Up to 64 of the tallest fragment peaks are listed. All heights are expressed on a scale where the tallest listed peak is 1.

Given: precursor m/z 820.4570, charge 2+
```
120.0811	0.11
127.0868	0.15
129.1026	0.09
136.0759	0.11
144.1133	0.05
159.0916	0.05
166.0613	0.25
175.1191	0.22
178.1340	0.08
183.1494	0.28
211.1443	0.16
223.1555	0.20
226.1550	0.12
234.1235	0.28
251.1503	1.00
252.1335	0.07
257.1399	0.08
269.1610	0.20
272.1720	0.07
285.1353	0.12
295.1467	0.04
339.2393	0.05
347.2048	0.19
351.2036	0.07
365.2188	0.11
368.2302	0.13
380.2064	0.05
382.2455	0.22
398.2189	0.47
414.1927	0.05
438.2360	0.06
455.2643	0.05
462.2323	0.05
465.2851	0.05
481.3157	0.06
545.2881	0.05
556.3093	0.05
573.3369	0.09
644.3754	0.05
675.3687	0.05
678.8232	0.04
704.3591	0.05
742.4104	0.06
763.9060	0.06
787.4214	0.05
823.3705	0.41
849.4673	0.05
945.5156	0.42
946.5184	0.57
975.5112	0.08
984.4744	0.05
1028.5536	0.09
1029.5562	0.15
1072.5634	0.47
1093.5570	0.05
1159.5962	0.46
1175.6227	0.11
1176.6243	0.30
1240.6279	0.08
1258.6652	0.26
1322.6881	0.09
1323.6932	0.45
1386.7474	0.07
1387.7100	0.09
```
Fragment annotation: y1 at 175.1191, a2 at 183.1494, b2 at 211.1443, y3 at 347.2048, b3-NH3 at 365.2188, int. PK[Carbamyl]V at 368.2302, b3 at 382.2455, int. PK[Carbamyl]VS at 455.2643, y4 at 462.2323, b4 at 481.3157, y6 at 704.3591, y14^2 at 763.9060, y9 at 975.5112, y10 at 1072.5634, y11 at 1159.5962, y12 at 1258.6652
Proposed sequence: IPK[Carbamyl]VSPGTILEDTAR
Match confidence: good
Lower-ranked matches: -
Calculated monoisotopic mass: 1638.8941 Da | Explained intensity: 28% | Bond coverage: 10 of 14 | From protein: Poly A polymerase head domain-containing protein (PTSG_07347, F2UJ56) | Position in protein: 134-148 | Measured neutral mass: 1638.899 Da

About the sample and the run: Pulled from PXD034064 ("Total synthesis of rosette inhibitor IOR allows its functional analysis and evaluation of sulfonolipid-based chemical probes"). The sample was digested using trypsin.